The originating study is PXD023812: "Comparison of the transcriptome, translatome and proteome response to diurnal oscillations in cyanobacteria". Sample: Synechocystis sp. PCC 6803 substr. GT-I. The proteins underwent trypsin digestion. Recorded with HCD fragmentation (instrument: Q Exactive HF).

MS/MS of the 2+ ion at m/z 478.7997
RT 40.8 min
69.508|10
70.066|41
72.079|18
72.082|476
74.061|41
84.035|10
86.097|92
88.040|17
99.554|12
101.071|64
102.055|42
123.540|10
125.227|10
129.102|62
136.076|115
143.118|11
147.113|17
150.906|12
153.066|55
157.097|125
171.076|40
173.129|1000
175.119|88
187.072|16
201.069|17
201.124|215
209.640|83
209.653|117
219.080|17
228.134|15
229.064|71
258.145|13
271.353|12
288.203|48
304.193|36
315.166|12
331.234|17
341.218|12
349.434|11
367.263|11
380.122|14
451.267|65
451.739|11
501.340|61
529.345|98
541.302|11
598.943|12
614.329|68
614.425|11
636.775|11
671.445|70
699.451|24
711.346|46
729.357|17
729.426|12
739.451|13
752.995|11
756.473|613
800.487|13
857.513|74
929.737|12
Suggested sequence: TVGGILQIR, near certain, 99%
Modifications: none
Elemental formula: C42H77N13O12
Cleavages seen: 6 of 8
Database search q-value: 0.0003
Peak annotations:
  175.119 y1
  288.203 y2
  529.345 y4
  699.451 y6
  756.473 y7
  201.124 b2
  258.145 b3
  315.166 b4
  739.451 y7-NH3
  74.061 a1
  173.129 a2
  129.102 internal VG-CO
  157.097 internal VG
  228.134 internal GGI
  341.218 internal GGIL
  72.082 immonium V
  86.097 immonium L/I
  101.071 immonium Q